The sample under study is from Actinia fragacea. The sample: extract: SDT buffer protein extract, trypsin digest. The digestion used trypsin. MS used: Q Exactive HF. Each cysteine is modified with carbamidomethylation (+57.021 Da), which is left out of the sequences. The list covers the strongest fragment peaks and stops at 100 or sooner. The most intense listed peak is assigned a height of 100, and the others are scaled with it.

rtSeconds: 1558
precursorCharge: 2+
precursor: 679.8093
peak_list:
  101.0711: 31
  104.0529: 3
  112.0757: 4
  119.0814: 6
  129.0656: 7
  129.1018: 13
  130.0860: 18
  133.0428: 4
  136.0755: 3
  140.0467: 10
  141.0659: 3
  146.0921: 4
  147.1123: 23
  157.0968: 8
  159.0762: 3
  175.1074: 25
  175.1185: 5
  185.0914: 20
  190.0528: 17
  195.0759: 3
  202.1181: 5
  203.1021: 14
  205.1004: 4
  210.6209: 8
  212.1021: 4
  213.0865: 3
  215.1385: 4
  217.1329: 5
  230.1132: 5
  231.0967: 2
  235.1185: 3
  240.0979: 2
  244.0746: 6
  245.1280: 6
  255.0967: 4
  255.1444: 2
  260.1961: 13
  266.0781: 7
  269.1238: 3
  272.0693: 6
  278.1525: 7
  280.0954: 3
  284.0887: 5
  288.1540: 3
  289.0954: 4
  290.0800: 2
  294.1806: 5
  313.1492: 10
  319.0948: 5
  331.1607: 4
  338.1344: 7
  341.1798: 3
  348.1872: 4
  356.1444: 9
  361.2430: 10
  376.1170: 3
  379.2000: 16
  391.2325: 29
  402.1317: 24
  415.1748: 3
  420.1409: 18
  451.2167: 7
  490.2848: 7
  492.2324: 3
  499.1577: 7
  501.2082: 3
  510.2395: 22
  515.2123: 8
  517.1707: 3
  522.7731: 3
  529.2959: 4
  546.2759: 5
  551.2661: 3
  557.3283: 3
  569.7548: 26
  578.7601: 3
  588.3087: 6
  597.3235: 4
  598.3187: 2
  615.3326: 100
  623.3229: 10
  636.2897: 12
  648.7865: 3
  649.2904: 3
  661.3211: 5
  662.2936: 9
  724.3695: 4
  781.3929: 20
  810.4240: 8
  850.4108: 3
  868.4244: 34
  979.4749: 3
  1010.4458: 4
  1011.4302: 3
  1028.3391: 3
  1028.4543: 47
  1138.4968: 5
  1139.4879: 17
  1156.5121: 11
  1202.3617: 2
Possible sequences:
  TTQCSGTIMTMK (firm)
Modifications: only the fixed ones
Monoisotopic mass: 1357.6040 Da
Precursor mass error: +0.0 ppm
Share of listed intensity explained: 44%
Backbone bonds with an ion: 10 of 11
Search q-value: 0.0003
Ion assignments: {"immonium Q": 101.07, "immonium M": 104.05, "y1-H2O": 129.10, "y1-NH3": 130.09, "immonium C(cam)": 133.04, "y1": 147.11, "a2": 175.11, "b2-H2O": 185.09, "b2": 203.10, "y2": 278.15, "b3-H2O": 313.15, "b3": 331.16, "y3": 379.20, "y4-H2O": 492.23, "y4": 510.24, "y10-H2O²⁺": 569.75, "y10²⁺": 578.76, "y5": 623.32, "y6": 724.37, "y7": 781.39, "y8-H2O": 850.41, "y8": 868.42, "y9-H2O": 1010.45, "y9-NH3": 1011.43, "y9": 1028.45, "y10-H2O": 1138.50, "y10-NH3": 1139.49, "y10": 1156.51}